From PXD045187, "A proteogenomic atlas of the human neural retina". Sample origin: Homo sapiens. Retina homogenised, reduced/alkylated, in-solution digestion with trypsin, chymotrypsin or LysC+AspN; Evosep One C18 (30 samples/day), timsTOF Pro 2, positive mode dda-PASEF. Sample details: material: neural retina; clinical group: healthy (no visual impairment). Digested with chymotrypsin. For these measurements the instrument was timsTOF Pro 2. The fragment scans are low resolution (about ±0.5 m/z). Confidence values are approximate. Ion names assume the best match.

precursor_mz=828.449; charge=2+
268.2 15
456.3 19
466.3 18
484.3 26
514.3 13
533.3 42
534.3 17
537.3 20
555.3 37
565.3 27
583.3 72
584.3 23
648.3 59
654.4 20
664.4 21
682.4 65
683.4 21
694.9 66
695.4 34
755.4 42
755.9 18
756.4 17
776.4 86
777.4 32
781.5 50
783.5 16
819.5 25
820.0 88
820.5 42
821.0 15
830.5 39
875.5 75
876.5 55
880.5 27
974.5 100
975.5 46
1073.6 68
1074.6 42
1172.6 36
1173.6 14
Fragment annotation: [(268.2, "b3"), (456.3, "a5"), (466.3, "b5-H2O"), (484.3, "b5"), (533.3, "y4"), (534.3, "y4 isotope"), (537.3, "y9 2+"), (555.3, "a6"), (565.3, "b6-H2O"), (583.3, "b6"), (584.3, "b6 isotope"), (648.3, "y5"), (654.4, "a7"), (664.4, "b7-H2O"), (682.4, "b7"), (683.4, "b7 isotope"), (694.9, "y12 2+"), (755.4, "b14 2+"), (776.4, "y6"), (777.4, "y6 isotope"), (781.5, "b8"), (819.5, "precursor-H2O 2+"), (875.5, "y7"), (880.5, "b9"), (974.5, "y8"), (975.5, "y8 isotope"), (1073.6, "y9"), (1074.6, "y9 isotope"), (1172.6, "y10"), (1173.6, "y10 isotope")]
Suggested sequence: GPISEVVVVKDRETQ (confident, 99%)
PTMs: none
Elemental formula: C71H122N20O25
Theoretical neutral mass: 1654.8890 Da
Explained intensity: 78%
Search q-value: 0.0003
From protein: RNA-binding protein 3 (RBM3, P98179)
Measured neutral mass: 1654.883 Da
Cleavage: one end was not made by the enzyme